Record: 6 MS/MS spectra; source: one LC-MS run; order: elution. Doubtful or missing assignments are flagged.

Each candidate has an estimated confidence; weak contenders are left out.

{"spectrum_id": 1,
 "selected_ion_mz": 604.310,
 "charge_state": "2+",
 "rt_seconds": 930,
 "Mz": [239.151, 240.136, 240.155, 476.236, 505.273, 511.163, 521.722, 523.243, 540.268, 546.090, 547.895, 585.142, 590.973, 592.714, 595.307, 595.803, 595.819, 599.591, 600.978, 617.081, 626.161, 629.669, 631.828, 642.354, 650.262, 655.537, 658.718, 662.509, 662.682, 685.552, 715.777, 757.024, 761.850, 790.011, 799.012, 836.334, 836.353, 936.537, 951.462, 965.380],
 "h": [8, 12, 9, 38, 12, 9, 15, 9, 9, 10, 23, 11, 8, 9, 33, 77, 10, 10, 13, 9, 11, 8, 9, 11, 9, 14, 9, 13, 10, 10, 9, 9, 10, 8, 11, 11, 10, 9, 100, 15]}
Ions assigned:
ion	m/z
y_9	951.462
y_9 2+	476.236
b_2-H2O	239.151
b_2-NH3	240.136
prec-H2O 2+	595.307
prec-NH3 2+	595.803
Interpretation: QKPGGSDFLMK
Estimated probability: 0.60

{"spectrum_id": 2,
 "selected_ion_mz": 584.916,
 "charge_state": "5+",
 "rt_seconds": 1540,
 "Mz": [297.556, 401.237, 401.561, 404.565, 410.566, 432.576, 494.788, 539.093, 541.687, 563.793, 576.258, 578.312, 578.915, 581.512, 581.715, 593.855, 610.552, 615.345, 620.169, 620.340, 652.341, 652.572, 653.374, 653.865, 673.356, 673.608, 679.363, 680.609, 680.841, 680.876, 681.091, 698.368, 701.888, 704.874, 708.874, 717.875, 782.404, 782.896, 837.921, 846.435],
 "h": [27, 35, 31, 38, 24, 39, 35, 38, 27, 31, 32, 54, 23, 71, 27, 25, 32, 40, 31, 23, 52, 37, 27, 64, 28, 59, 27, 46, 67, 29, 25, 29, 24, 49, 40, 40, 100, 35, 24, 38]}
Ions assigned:
ion	m/z
y_13 2+	782.404
y_14 2+ +Q	846.435
b_10 2+	615.345
b_10 3+	410.566
y_12-H2O 2+	708.874
y_14-NH3 2+	837.921
prec-NH3 5+	581.512
prec-NH3 5+ isotope	581.715
Interpretation: LSREMRKNLTQEEMQRMSTRVLLA
Estimated probability: 0.60

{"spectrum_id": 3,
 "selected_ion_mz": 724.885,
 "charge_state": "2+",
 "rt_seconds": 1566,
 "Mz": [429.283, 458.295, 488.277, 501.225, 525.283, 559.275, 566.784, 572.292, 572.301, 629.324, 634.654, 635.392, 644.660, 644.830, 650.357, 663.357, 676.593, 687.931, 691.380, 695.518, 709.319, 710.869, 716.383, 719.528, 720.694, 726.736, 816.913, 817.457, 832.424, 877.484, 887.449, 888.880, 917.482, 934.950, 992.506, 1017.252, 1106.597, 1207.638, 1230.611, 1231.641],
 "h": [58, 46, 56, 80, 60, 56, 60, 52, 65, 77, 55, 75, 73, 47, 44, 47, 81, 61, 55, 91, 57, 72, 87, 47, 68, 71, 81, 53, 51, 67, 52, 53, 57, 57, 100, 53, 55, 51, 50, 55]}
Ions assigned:
ion	m/z
y_8	877.484
y_9 +D	992.506
b_5	572.292
b_12-H2O 2+	663.357
prec-NH3 2+	716.383
Interpretation: LETLDNGKPYVIS
Estimated probability: 0.60

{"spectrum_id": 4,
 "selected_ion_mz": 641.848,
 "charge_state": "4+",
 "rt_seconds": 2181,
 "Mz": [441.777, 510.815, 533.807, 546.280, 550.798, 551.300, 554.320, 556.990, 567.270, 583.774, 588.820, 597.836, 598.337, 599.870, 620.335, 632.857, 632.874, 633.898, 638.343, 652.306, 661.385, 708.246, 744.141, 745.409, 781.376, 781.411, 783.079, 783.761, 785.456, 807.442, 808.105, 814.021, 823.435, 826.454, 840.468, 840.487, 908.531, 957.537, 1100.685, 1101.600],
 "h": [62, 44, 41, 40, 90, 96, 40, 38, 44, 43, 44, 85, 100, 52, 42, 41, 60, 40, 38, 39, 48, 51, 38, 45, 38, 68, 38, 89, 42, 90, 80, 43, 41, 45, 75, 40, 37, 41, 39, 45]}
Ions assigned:
ion	m/z
y_4	598.337
y_6 +NK	840.468
y_8 2+ +PY	550.798
y_19 3+	783.761
y_20 3+ +A	807.442
y_21 3+ +G	826.454
b_7	652.306
b_15 2+	781.411
y_6-NH3	823.435
b_11-H2O 2+	546.280
y_8 2+ isotope	551.300
Interpretation: SGAGEHLKTDLLLEPYNKYRFL
Estimated probability: 0.90

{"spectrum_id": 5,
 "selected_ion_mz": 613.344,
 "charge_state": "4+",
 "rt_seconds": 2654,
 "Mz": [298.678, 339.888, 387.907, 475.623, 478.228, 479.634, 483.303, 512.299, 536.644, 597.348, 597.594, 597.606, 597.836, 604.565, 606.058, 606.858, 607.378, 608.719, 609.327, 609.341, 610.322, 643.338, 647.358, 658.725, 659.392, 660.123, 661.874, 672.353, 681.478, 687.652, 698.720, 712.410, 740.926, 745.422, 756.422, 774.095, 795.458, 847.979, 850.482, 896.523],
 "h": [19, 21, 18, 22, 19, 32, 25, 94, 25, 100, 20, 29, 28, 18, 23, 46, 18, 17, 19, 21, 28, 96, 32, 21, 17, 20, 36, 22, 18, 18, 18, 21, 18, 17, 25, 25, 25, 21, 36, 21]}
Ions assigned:
ion	m/z
y_5	609.327
y_13 3+	536.644
y_14 2+ +S	847.979
b_5	512.299
b_6 +M	643.338
b_7 +L	756.422
b_11 2+	606.858
y_13-H2O 2+	795.458
b_11-H2O 2+	597.836
b_12-H2O 2+	661.874
prec-CH4SO 4+	597.348
prec-CH4SO 4+ isotope	597.594
Interpretation: ARGNIMLSQKLQM(ox)ILKDYAKL
Estimated probability: 0.90

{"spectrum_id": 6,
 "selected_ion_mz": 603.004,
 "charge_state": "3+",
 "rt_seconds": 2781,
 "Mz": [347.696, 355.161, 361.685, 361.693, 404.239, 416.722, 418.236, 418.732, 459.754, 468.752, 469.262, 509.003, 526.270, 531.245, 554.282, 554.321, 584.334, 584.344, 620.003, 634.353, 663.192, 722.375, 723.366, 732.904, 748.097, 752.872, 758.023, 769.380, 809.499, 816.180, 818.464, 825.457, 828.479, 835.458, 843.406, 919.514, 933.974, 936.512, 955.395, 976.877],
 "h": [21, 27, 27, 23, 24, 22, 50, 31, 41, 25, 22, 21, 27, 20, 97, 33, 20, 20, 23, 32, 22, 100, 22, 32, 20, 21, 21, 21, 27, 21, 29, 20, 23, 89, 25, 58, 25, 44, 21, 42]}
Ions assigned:
ion	m/z
b_4	554.282
b_6 +PA	722.375
b_6 2+	361.693
b_7 +L	835.458
b_7 2+	418.236
b_8 +T	936.512
b_8 2+	468.752
b_8-H2O 2+	459.754
int PEQ	355.161
Interpretation: (ac)-AHRFPALTPEQKKEL
Estimated probability: 0.90

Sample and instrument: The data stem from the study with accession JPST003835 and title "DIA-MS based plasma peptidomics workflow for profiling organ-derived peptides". The sample was obtained from Mus musculus. Conditions of this sample: material: liver; extract: endogenous peptide extract. Keep in mind that nobody digested this sample with a protease before measuring it. Which instrument? timsTOF HT.